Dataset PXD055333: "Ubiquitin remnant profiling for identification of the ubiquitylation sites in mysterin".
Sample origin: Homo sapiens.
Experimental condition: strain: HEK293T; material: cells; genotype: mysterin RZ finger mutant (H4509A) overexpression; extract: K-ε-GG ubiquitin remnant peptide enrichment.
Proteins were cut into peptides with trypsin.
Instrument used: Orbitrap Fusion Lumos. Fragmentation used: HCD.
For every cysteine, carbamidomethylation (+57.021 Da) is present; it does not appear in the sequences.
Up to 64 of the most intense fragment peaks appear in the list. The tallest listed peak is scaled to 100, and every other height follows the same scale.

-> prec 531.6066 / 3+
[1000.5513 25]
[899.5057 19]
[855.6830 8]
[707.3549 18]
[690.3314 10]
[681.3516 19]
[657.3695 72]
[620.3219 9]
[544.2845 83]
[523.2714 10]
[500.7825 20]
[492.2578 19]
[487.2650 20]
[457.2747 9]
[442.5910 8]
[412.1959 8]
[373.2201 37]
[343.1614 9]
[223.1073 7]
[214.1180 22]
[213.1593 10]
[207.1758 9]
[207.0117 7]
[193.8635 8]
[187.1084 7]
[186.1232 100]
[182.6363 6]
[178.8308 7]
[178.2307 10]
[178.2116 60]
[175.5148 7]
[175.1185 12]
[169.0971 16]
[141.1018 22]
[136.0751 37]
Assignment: NVESYTK(gg)LGNPTR
Confidence: 0.99
Chemical formula: C67H109N21O24
Mass error: +1.6 ppm
Cleavages seen: 9 of 12
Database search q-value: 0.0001
Taxon: Homo sapiens
Stretches of unproven order: N1-V2, S4-Y5, P11-T12
What each peak is: 175.1185 [y1+], 373.2201 [y3+], 487.2650 [y4+], 544.2845 [y5+], 657.3695 [y6+], 899.5057 [y7+], 1000.5513 [y8+], 500.7825 [y8++], 214.1180 [b2+], 343.1614 [b3+], 681.3516 [y11-H2O++], 186.1232 [a2+], 457.2747 [TK(gg)L internal], 136.0751 [Imm-Y]